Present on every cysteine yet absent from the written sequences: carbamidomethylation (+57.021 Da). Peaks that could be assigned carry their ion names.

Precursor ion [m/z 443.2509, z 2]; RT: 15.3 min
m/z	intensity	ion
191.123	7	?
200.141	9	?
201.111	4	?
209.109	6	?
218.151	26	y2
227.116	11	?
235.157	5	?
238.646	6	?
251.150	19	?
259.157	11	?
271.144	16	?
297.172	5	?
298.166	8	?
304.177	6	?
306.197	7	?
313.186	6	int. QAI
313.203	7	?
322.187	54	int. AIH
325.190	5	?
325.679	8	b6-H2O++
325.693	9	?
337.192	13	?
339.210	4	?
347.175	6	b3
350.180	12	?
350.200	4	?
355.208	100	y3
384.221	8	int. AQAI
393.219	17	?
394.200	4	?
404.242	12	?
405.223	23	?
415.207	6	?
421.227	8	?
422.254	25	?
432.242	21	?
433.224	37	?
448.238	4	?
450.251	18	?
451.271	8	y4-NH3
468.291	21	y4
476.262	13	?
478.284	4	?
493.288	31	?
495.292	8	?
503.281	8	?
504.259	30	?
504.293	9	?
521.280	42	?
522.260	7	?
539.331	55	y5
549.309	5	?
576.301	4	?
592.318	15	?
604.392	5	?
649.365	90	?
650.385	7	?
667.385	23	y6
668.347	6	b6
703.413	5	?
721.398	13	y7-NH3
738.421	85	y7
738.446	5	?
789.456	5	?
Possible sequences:
1) FAQAIHAK, confident, 99%
Modified residues: none
Chemical formula: C41H64N12O10
Matched intensity: 39%
Bond coverage: 6 of 7
Protein match: Isocitrate lyase (aceA, P0A9G6)
Precursor neutral mass: 884.487 Da
Order not shown by the fragments: A7-K8

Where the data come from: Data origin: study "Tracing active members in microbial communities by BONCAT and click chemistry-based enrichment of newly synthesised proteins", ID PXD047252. Organisms in this study: Saccharomyces cerevisiae and Escherichia coli str. K-12 substr. W3110. Conditions of this sample: extract: newly synthesised protein eluate (amino acid-blocked streptavidin beads). Protease used: trypsin. Which instrument? Bruker Daltonics timsTOF series.